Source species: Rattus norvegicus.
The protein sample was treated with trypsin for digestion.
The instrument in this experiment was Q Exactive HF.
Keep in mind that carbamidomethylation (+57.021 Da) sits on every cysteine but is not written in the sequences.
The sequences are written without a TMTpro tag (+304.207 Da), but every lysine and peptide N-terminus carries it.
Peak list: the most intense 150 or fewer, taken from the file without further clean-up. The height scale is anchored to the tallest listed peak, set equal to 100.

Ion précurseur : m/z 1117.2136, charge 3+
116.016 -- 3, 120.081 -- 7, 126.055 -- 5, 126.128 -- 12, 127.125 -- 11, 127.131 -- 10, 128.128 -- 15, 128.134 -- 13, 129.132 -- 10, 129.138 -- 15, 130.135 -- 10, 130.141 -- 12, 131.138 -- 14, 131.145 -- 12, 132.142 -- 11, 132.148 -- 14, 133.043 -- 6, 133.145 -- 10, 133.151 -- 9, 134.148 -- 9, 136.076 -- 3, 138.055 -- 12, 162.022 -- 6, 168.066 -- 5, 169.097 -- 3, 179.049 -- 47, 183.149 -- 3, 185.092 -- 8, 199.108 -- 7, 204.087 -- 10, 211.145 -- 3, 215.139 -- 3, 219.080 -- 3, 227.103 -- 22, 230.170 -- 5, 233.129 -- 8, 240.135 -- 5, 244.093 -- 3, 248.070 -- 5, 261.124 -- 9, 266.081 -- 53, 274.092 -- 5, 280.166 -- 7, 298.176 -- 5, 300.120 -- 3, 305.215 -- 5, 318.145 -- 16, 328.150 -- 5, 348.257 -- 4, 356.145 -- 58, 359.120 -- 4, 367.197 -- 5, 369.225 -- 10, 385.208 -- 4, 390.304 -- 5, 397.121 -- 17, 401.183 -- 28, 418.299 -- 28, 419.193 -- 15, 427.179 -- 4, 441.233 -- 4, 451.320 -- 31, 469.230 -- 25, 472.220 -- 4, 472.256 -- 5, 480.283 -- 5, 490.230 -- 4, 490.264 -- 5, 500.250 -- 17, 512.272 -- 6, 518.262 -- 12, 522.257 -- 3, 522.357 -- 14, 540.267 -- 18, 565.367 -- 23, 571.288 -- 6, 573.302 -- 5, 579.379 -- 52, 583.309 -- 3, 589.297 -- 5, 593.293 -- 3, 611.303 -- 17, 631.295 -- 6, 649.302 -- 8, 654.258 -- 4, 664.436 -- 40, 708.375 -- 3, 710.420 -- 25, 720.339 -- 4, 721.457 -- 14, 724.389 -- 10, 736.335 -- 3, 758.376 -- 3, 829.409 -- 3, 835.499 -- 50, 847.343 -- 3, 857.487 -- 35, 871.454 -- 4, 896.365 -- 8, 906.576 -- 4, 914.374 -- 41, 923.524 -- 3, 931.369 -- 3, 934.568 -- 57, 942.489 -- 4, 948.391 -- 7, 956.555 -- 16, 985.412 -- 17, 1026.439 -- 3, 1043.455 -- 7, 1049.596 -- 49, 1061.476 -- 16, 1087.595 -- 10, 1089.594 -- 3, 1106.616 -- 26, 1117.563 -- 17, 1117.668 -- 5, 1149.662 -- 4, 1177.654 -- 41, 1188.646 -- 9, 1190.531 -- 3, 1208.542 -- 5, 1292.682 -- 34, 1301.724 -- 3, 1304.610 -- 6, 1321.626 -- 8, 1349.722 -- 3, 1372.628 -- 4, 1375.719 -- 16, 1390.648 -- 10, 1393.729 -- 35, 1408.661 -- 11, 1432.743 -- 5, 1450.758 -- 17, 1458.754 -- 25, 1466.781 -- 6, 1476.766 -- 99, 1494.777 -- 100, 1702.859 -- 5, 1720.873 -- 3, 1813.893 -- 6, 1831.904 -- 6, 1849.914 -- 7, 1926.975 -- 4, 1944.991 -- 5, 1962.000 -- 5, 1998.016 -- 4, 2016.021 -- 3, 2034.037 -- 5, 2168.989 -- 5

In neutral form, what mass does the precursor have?
3348.619 Da, the result of (m/z minus 1.00728) times 3.

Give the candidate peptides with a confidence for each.
IFVGNVDGADTTPEELAALFAPYGTVMSC
ID confidence: 99%

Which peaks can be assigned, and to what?
179.049 [y1], 266.081 [y2], 397.121 [y3], 654.258 [y6], 914.374 [y8], 985.412 [y9], 418.299 [b1], 565.367 [b2], 664.436 [b3], 721.457 [b4], 835.499 [b5], 934.568 [b6], 1049.596 [b7], 1106.616 [b8], 1177.654 [b9], 1292.682 [b10], 1393.729 [b11], 1494.777 [b12], 1720.873 [b14], 1849.914 [b15], 2034.037 [b17], 248.070 [y2-18], 896.365 [y8-18], 1089.594 [b8-17], 1375.719 [b11-18], 1476.766 [b12-18], 1702.859 [b14-18], 1831.904 [b15-18], 1944.991 [b16-18], 2016.021 [b17-18], 390.304 [a1], 906.576 [a6], 1149.662 [a9], 1466.781 [a12], 169.097 [int. AP], 199.108 [int. TP], 219.080 [int. MS], 227.103 [int. PE], 233.129 [int. PY-28], 244.093 [int. DGA], 261.124 [int. PY], 318.145 [int. PYG], 328.150 [int. TPE], 356.145 [int. PEE], 359.120 [int. DGAD], 385.208 [int. ELAA], 419.193 [int. PYGT], 469.230 [int. PEEL], 518.262 [int. PYGTV], 540.267 [int. PEELA], 611.303 [int. PEELAA], 649.302 [int. PYGTVM], 120.081 [imm F], 133.043 [imm C(cam)], 136.076 [imm Y], 305.215 [whole tag], 126.128 [reporter ion], 127.125 [reporter ion], 127.131 [reporter ion], 128.128 [reporter ion], 128.134 [reporter ion], 129.132 [reporter ion], 129.138 [reporter ion], 130.135 [reporter ion], 130.141 [reporter ion], 131.138 [reporter ion], 131.145 [reporter ion], 132.142 [reporter ion], 132.148 [reporter ion], 133.145 [reporter ion], 133.151 [reporter ion], 134.148 [reporter ion]

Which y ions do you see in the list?
y1, y2, y3, y6, y8 and y9.

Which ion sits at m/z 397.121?
Identity of m/z 397.121: y3 - the last 3 residues (MSC), charge 1+.

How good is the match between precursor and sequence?
Calculated m/z 1117.2146 implies an error of -0.9 ppm.

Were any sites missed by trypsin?
No.